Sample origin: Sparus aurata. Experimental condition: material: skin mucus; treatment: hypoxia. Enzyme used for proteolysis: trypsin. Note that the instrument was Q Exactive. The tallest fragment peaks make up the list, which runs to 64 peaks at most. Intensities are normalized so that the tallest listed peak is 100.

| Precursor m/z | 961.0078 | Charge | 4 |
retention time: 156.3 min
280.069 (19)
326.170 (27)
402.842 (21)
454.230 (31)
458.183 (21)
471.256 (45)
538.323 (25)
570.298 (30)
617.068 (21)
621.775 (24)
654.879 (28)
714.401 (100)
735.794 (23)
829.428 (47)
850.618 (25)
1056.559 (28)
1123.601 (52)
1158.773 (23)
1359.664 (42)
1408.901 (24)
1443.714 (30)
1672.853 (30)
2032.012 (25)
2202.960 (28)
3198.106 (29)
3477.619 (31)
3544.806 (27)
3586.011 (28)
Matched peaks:
326.170 IDP internal
454.230 b5-NH3
471.256 b5
538.323 PLDVI internal
714.401 y6
829.428 y7
1056.559 y9
1123.601 b11
1359.664 y12
Candidate: SLGNVIDPLDVITGISLEGLYAQLTDSNLDPIEVEK
Confidence: 0.60